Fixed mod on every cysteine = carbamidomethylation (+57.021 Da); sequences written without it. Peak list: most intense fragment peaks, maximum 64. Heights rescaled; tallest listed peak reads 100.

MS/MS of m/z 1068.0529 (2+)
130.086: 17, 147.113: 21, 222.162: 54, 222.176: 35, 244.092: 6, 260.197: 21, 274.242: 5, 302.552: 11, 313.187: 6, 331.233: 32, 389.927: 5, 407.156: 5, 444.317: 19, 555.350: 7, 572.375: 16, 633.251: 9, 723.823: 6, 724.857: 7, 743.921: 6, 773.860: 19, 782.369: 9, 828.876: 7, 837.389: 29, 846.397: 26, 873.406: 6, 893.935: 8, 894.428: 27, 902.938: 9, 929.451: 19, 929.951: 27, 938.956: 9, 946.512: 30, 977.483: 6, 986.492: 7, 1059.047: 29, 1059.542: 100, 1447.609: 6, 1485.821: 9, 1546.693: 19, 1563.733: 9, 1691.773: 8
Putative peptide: QDYKDDITREEAVQLALK
Certainty: fairly high, 90%
Alternative assignments: n/a
Modified residues: none
Chemical formula: C92H151N25O33
Precursor error: +0.3 ppm
Explained intensity: 78%
Bonds covered: 8 of 17
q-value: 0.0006
Stretches of unproven order: Q1-D2, K4-D5, D6-V13
Fragment annotation: y1-NH3 = 130.086; y1 = 147.113; b2 = 244.092; y2 = 260.197; QLA internal = 313.187; y3 = 331.233; b3 = 407.156; y4 = 444.317; y5-NH3 = 555.350; y5 = 572.375; b5-NH3 = 633.251; b12-H2O^2 = 723.823; b13-NH3^2 = 773.860; b13^2 = 782.369; b14-H2O^2 = 837.389; b14^2 = 846.397; b15-H2O^2 = 893.935; b15-NH3^2 = 894.428; b15^2 = 902.938; b16-H2O^2 = 929.451; b16-NH3^2 = 929.951; y16^2 = 946.512; b17-NH3^2 = 986.492; precursor-H2O^2 = 1059.047; precursor-NH3^2 = 1059.542; y13 = 1485.821; b13-NH3 = 1546.693; b13 = 1563.733; b14 = 1691.773

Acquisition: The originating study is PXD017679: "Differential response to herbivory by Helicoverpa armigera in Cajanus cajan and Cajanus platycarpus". Taxon: Cajanus cajan. Sample conditions: material: leaf. Protease for the digest: trypsin. What were the spectra measured on? Q Exactive HF.